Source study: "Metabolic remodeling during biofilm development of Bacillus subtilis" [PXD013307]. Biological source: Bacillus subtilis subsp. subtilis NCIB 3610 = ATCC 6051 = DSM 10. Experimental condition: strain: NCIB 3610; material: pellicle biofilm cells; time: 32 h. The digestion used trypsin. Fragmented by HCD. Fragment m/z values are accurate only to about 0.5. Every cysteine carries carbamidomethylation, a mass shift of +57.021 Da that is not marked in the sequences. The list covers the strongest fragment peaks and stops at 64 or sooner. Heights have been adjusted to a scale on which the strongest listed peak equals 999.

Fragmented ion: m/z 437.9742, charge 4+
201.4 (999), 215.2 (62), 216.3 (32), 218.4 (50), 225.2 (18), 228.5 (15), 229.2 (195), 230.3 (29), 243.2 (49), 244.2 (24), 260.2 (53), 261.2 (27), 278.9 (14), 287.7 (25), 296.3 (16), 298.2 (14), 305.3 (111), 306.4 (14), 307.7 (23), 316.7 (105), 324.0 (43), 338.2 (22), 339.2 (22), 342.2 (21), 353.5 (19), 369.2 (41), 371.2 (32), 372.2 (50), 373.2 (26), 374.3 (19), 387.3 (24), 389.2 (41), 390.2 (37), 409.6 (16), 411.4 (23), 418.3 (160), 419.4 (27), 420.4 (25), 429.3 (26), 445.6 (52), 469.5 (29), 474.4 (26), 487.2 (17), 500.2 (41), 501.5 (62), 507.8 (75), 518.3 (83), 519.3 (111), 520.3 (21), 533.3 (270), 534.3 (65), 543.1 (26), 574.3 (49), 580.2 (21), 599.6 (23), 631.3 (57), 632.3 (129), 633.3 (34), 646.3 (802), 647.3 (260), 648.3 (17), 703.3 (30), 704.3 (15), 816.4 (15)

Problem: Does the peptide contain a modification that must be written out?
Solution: Modifications to report: none.

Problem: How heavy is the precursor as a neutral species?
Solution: The neutral mass is 1747.868 Da, from (m/z − 1.00728) × 4.

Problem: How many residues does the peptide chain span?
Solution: Peptide length = 15 residues.

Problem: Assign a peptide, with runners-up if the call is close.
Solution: DLDAHLHMLEEAAKR
Certainty: very high
Also possible: none

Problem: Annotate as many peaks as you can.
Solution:
mz,ion
201.4,a2
229.2,b2
316.7,y8³⁺
574.3,y5
474.4,y8²⁺
599.6,y10²⁺

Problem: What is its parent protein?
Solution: Threonine--tRNA ligase 2 (thrZ, P18256), residues 230 to 244.